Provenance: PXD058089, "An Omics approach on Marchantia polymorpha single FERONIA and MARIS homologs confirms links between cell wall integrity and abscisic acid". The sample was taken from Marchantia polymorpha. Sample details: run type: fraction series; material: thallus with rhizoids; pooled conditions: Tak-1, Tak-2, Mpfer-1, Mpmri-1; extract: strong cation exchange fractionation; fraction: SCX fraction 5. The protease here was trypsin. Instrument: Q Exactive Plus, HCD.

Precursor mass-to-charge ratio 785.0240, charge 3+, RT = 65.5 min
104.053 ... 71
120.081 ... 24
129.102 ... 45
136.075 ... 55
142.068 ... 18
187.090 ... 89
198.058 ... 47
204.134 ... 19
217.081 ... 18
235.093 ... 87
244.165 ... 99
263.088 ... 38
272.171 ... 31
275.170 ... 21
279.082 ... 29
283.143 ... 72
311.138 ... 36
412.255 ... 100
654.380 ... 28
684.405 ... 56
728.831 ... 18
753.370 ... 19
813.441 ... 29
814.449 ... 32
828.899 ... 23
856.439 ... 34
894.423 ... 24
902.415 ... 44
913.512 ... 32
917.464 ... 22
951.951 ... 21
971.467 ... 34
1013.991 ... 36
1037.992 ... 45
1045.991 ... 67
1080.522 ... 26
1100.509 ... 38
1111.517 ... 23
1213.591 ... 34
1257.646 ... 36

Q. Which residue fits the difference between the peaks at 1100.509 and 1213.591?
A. Gap of 113.082 observed, consistent with residue mass 113.084 for leucine or isoleucine (L/I).

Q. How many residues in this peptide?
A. Peptide length = 21 residues.

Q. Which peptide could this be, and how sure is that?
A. MMSTVM[+15.9949]ADEKLEDSDIEPAPK
Confidence: 98%

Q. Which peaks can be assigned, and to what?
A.
| m/z | ion |
|---|---|
| 104.053 | imm(M) |
| 129.102 | y1-H2O |
| 235.093 | a2 |
| 244.165 | y2 |
| 263.088 | b2 |
| 412.255 | y4 |
| 654.380 | y6 |
| 828.899 | y15^2 |
| 856.439 | y8 |
| 902.415 | y16^2 |
| 951.951 | y17^2 |
| 971.467 | y9 |
| 1013.991 | y19-CH4SO^2 |
| 1045.991 | y19^2 |
| 1100.509 | y10 |
| 1111.517 | y20^2 |
| 1213.591 | y11 |

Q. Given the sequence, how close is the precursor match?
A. Theory gives m/z 785.0251; the error is then -1.4 ppm.

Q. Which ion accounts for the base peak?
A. m/z 412.255 is due to y4, that is, the last 4 residues (PAPK), charge 1+.